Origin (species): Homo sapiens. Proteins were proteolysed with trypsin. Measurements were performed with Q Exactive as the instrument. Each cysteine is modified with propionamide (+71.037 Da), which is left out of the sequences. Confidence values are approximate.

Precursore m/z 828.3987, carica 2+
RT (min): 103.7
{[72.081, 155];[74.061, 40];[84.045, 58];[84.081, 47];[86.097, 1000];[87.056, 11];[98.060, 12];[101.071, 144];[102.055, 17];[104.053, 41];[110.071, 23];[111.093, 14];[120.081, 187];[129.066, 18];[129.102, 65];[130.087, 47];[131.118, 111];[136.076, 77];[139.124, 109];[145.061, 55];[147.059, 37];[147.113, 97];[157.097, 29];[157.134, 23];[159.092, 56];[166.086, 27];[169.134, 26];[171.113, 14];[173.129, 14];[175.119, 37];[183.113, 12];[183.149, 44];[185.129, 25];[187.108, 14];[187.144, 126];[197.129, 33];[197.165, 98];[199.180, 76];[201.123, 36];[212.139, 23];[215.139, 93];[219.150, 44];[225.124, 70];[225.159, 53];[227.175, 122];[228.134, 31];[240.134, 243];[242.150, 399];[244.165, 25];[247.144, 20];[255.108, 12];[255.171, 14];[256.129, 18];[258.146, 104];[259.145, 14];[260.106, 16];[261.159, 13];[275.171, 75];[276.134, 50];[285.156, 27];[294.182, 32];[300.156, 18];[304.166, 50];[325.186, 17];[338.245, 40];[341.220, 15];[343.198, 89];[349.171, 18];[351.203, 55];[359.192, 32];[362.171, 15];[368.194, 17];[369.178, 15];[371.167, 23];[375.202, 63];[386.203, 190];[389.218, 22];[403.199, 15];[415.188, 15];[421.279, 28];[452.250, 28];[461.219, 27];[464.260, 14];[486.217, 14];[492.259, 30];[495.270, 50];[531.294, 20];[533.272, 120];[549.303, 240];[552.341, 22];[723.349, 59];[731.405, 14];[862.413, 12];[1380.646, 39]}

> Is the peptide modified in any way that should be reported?
Reportable modification: yes; carbamylation on the N-terminus.

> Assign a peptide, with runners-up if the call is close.
* [Carbamyl]-TIQFVDWCPTGFK (confidence 90%)

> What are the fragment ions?
* 147.11 = y1
* 294.18 = y2
* 351.20 = y3
* 452.25 = y4
* 549.30 = y5
* 723.35 = y6
* 145.06 = b1
* 258.15 = b2
* 386.20 = b3
* 533.27 = b4
* 129.10 = y1-H2O
* 130.09 = y1-NH3
* 531.29 = y5-H2O
* 1380.65 = y11-H2O
* 240.13 = b2-H2O
* 368.19 = b3-H2O
* 369.18 = b3-NH3
* 219.15 = int FV-CO
* 242.15 = int IQ
* 247.14 = int FV
* 256.13 = int PTG
* 276.13 = int QF
* 362.17 = int FVD
* 375.20 = int QFV
* 389.22 = int IQF
* 403.20 = int PTGF
* 72.08 = imm(V)
* 74.06 = imm(T)
* 84.05 = imm(Q-NH3)
* 84.08 = imm(K-NH3)
* 86.10 = imm(L/I)
* 101.07 = imm(Q)
* 120.08 = imm(F)
* 159.09 = imm(W)

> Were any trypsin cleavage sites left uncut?
No site was missed.

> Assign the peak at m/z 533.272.
m/z 533.272 is labelled b4, which refers to the first 4 residues (TIQF), charge 1+.